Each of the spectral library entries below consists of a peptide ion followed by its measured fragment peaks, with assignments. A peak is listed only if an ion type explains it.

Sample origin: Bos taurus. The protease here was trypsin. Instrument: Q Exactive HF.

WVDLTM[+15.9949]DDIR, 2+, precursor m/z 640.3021
159.091	55	immonium W
175.119	15	y1
258.160	100	a2
286.154	12	b2
288.203	50	y2
401.181	12	b3
403.227	8	y3
601.289	6	y5-64
665.291	14	y5
766.334	17	y6
815.421	11	y7-64
879.420	15	y7
930.450	59	y8-64
976.437	7	y8-18
994.444	59	y8
1029.520	11	y9-64
1093.512	11	y9
Confidence: almost certain, 99%

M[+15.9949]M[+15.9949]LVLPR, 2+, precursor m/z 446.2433
70.066	29	immonium P
72.081	29	immonium V
86.097	100	immonium L/I
175.119	11	y1
231.079	4	b2-64
255.145	6	y2-17
272.172	11	y2
295.078	9	b2
385.258	8	y3
484.323	21	y4
597.406	19	y5
Confidence: almost certain, 99%